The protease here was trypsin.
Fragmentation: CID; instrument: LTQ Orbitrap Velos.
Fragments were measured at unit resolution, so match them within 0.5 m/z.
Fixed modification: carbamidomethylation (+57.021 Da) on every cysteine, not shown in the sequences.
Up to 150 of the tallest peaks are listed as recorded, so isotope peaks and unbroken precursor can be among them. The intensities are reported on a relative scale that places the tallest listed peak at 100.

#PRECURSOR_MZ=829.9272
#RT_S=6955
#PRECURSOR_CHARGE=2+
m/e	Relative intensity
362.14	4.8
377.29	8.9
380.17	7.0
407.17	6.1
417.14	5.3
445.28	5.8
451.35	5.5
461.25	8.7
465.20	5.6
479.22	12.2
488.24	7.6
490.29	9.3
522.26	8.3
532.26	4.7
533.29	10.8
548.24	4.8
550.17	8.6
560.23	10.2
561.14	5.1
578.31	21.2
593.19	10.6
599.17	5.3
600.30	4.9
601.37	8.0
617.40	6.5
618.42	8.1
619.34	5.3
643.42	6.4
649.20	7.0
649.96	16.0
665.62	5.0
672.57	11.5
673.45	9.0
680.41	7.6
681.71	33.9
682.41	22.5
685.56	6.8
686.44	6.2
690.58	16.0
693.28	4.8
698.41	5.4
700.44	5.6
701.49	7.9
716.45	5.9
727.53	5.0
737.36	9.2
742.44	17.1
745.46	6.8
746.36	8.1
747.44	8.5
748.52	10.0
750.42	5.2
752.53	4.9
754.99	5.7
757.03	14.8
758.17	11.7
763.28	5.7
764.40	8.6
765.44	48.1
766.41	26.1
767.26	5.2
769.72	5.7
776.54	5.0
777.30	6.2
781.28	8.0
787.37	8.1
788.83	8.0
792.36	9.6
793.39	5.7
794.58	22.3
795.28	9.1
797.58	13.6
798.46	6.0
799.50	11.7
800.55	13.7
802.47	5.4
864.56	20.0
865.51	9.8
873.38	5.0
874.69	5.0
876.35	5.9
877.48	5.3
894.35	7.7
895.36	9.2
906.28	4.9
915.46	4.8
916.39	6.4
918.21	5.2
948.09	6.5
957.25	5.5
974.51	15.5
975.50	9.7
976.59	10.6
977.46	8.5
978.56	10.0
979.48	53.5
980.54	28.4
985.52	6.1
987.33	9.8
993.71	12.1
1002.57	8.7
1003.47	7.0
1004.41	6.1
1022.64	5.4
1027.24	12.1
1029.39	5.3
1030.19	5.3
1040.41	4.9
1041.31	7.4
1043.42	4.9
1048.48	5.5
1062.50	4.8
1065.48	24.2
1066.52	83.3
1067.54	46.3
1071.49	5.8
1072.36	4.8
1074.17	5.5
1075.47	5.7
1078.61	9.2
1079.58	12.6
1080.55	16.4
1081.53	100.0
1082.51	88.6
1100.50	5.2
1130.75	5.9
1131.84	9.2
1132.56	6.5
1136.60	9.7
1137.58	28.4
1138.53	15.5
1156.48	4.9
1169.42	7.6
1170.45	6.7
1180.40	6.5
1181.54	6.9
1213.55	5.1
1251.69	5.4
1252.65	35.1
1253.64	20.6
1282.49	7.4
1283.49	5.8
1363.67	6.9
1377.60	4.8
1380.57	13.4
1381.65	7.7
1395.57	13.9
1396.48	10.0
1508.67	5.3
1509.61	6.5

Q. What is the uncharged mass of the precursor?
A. It comes to 1657.840 Da, via (m/z − 1.00728) × 2.

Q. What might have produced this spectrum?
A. FMQDASDVM(+15.99)QLLLK(+4.03)
Confidence: 0.99

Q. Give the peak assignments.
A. 1066.52 (y9), 979.48 (y8), 765.44 (y6), 1067.54 (y9 13C), 1252.65 (y11), 980.54 (y8 13C), 1137.58 (y10), 766.41 (y6 13C), 1253.64 (y11 13C), 864.56 (y7), 1138.53 (y10 13C), 1395.57 (b12), 1380.57 (y12), 593.19 (b5), 1396.48 (b12 13C), 865.51 (y7 13C), 490.29 (y4 or y8^2+), 795.28 (b7), 377.29 (y3), 747.44 (y6-H2O), 522.26 (b4), 618.42 (y5), 601.37 (y5-NH3), 894.35 (b8), 1381.65 (y12 13C), 1169.42 (b10), 1282.49 (b11), 1041.31 (b9), 1363.67 (y12-NH3), 1170.45 (b10 13C), 777.30 (b7-H2O), 407.17 (b3), 876.35 (b8-H2O), 1283.49 (b11 13C), 1508.67 (b13), 1377.60 (b12-H2O)

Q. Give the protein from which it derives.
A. Importin-5 (IPO5, O00410), residues 573 to 586.